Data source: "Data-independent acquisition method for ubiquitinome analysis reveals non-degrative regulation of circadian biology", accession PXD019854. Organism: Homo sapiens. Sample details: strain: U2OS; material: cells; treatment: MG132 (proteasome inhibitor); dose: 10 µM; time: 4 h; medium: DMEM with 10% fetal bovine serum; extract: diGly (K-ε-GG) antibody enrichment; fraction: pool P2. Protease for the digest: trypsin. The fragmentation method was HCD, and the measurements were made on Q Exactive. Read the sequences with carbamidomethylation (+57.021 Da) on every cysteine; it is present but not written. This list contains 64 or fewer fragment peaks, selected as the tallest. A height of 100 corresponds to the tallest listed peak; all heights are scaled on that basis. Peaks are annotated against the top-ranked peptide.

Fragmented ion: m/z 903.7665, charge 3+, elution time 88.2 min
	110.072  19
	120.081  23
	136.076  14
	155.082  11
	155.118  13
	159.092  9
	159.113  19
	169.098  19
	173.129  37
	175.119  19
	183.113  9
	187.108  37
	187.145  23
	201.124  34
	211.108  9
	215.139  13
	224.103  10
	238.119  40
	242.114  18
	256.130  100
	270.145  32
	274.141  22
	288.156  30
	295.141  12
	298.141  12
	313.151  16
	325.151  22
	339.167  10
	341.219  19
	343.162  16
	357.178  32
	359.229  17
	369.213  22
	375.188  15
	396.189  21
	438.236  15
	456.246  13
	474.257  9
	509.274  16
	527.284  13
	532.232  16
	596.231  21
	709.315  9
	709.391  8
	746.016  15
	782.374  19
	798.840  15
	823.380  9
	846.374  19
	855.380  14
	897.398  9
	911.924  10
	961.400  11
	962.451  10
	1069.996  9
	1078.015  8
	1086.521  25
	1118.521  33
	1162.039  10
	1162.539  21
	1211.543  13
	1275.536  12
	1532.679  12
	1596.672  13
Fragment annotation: y1+ +R at 175.119 | y4+ +CNM(ox) at 596.231 | y5+ +I at 709.315 | y6+ +H at 846.374 | y7+ +D at 961.400 | y10+ +GAW at 1275.536 | y13+ +SSF at 1596.672 | y13++ at 798.840 | y14++ +L at 855.380 | y15++ +L at 911.924 | y16++ +T at 962.451 | y19++ +GSA at 1069.996 | y20++ +P at 1118.521 | y21++ +S at 1162.039 | b2+ +VS at 187.108 | b3+ +S at 274.141 | b5+ +IS at 474.257 | y4-CH4SO+ at 532.232 | y6-CH4SO+ at 782.374 | y7-CH4SO+ at 897.398 | y10-CH4SO+ at 1211.543 | y13-CH4SO+ at 1532.679 | y14-CH4SO++ at 823.380 | y20-CH4SO++ at 1086.521 | b2-H2O+ at 169.098 | b3-H2O+ at 256.130 | b4-H2O+ at 369.213 | b5-H2O+ at 456.246 | a2+ at 159.113 | int PG at 155.082 | int SI-CO at 173.129 | int SI-H2O at 183.113 | int TL-CO at 187.145 | int SI at 201.124 | int TL at 215.139 | int SPG-H2O at 224.103 | int SPG at 242.114 | int SSI-H2O at 270.145 | int SSI at 288.156 | int PGSA at 313.151 | int SSIS at 375.188 | int PGSATL at 527.284 | H immonium at 110.072 | F immonium at 120.081 | W immonium at 159.092 | y21++ 13C at 1162.539
Candidates:
- VSSISPGSATLLSSFGAWDHICNM(ox)R	99%
Monoisotopic mass: 2708.2687 Da
Precursor mass error: +3.3 ppm
Cleavages seen: 15 of 24
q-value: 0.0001
Organism: Homo sapiens
Measured neutral mass: 2708.278 Da
Residues the ladder does not order: V1-S2, G7-A9, S13-F15, G16-W18, C22-M24